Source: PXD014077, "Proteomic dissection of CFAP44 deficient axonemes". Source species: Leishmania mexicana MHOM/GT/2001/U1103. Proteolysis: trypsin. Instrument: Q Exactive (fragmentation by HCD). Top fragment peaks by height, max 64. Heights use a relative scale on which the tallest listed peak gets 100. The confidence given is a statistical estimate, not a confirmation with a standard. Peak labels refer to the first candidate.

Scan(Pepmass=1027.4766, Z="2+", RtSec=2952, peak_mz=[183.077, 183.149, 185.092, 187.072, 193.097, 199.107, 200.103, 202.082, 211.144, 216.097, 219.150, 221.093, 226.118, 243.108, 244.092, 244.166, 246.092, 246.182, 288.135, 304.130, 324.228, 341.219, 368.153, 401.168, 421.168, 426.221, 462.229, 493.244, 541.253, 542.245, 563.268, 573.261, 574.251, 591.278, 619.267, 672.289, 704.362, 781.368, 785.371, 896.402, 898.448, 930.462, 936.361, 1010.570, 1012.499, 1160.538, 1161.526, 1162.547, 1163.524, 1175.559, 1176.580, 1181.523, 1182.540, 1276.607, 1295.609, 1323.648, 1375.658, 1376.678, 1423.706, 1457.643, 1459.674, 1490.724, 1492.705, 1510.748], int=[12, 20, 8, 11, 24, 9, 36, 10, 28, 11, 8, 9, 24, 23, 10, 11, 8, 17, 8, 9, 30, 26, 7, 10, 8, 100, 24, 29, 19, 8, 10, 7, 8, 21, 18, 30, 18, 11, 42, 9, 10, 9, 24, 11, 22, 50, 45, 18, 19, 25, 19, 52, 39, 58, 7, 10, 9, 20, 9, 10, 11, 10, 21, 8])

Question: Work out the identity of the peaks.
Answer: 193.097 is a2, 221.093 is b2, 304.130 is b3-H2O, 341.219 is NIL internal, 426.221 is y4, 541.253 is y5, 672.289 is y6, 785.371 is y7, 898.448 is y8, 1012.499 is y9, 1175.559 is y10, 1276.607 is y11, 1375.658 is y12

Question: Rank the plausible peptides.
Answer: GYTENNVTYNILMDGHGR
Probability correct: 99%

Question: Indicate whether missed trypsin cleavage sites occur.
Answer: None present.